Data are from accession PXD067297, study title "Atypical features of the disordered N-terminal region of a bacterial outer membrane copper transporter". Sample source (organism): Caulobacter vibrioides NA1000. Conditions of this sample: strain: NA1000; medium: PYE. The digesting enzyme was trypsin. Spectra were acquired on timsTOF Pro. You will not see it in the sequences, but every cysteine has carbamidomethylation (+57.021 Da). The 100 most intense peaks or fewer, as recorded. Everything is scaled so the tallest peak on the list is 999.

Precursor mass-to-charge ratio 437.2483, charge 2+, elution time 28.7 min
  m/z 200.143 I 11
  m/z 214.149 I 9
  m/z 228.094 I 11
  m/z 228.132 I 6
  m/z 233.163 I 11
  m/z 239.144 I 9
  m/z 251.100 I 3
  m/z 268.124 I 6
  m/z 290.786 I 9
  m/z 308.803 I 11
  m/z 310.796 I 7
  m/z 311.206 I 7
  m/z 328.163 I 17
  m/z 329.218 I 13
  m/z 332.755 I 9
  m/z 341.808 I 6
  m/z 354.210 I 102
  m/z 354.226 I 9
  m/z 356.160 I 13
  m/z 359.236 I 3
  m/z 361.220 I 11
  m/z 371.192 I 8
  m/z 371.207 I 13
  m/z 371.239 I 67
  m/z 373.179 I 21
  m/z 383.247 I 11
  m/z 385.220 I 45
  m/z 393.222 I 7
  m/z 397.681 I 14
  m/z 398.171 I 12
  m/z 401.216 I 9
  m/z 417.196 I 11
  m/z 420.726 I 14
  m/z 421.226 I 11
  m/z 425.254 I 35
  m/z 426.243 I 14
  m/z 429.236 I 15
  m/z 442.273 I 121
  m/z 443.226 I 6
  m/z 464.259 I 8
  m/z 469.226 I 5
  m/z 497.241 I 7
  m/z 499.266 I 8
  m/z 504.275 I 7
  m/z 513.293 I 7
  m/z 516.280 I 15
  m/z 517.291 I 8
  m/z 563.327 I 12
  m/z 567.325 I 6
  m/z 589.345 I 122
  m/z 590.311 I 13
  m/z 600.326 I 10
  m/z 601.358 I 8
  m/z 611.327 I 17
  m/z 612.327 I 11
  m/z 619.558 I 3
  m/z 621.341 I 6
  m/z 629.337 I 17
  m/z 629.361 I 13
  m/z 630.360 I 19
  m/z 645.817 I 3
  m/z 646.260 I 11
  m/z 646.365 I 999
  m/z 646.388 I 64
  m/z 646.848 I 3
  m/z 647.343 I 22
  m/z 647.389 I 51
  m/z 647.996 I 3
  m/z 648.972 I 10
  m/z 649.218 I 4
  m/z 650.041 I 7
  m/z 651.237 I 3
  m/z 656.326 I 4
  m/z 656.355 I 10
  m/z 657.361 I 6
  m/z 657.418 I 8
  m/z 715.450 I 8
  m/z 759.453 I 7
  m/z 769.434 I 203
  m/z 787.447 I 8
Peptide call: NIGFAPVR
Posterior probability: 99%
Modifications: none
Chemical formula: C40H64N12O10
Calculated mass: 872.4868 Da
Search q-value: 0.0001
Species: Caulobacter vibrioides
Cleavage: one end was not made by the enzyme
Ions assigned:
646.37: y6
589.35: y5
442.27: y4
354.21: y3-NH3
371.24: y3
425.25: y4-NH3
629.34: y6-NH3
600.33: b6
759.45: y7
228.13: b2